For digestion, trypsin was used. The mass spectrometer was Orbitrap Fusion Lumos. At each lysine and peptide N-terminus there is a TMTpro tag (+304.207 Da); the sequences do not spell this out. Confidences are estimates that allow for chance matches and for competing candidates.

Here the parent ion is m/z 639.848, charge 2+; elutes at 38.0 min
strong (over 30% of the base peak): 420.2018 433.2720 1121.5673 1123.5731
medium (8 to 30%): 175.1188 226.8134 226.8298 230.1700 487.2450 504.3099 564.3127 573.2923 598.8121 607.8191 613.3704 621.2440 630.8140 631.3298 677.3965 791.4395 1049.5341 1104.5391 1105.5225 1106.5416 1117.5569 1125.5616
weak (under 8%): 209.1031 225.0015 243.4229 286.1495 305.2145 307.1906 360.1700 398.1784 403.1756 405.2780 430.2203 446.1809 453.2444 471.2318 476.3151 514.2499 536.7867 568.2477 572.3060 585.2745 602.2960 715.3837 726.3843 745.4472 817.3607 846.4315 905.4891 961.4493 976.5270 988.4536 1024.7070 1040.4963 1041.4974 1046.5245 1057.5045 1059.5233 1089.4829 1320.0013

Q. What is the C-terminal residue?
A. R, that is, arginine.

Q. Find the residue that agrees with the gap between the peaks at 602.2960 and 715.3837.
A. Subtraction gives 113.0877, which matches the residue mass of leucine or isoleucine (L/I) (113.0841).

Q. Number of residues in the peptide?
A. 8 residues.

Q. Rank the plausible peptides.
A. QMLNNAQR
ID confidence: 0.99

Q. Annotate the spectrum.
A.
m/z 175.1188: y1
m/z 602.2960: y5
m/z 715.3837: y6
m/z 846.4315: y7
m/z 433.2720: b1
m/z 564.3127: b2
m/z 677.3965: b3
m/z 791.4395: b4
m/z 905.4891: b5
m/z 976.5270: b6
m/z 286.1495: y2-NH3
m/z 471.2318: y4-NH3
m/z 585.2745: y5-NH3
m/z 405.2780: a1
m/z 631.3298: parent-NH3^2+
m/z 305.2145: whole tag

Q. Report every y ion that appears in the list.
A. y1, y5, y6 and y7.

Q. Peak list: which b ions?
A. b1, b2, b3, b4, b5 and b6.